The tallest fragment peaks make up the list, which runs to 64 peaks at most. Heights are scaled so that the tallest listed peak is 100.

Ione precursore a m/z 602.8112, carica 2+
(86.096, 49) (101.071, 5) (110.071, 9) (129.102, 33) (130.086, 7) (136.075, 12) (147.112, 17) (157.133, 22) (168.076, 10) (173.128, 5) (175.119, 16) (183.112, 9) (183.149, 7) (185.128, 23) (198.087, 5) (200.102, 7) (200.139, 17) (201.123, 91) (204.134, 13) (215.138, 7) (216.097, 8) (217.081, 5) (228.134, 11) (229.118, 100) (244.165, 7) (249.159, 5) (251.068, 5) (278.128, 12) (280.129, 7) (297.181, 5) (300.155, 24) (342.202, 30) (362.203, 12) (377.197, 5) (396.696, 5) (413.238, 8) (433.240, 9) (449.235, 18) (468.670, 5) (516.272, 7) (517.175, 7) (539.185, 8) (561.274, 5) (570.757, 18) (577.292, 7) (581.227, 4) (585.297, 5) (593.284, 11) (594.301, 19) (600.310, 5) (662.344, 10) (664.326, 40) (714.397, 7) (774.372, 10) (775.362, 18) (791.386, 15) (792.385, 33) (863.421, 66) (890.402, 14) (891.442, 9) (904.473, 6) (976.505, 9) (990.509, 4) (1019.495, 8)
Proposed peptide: DLIAQSQSGTGK
Confidence: 0.99
PTMs: none; Formula: C49H85N15O20; Calculated mass: 1203.6095 Da; Explained intensity: 66%; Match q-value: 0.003; Neutral mass: 1203.608 Da; Order not shown by the fragments: D1-L2, G9-T10
Explained peaks:
m/z 86.10: imm(L/I)
m/z 101.07: imm(Q)
m/z 129.10: y1-H2O
m/z 130.09: y1-NH3
m/z 147.11: y1
m/z 157.13: internal IA-CO
m/z 185.13: internal IA
m/z 198.09: internal QS-H2O
m/z 200.10: internal AQ
m/z 201.12: a2
m/z 204.13: y2
m/z 216.10: internal QS
m/z 229.12: b2
m/z 342.20: b3
m/z 362.20: y4
m/z 396.70: y8^2
m/z 413.24: b4
m/z 449.24: y5
m/z 577.29: y6
m/z 594.30: parent-NH3^2
m/z 664.33: y7
m/z 774.37: y8-H2O
m/z 775.36: y8-NH3
m/z 792.39: y8
m/z 863.42: y9
m/z 976.51: y10

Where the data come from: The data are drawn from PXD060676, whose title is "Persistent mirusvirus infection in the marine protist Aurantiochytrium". Recorded for this sample: organism: Aurantiochytrium limacinum; strain: ATCC MYA-1381. Cleaved with trypsin. How were the spectra acquired? On Orbitrap Fusion Lumos, using HCD.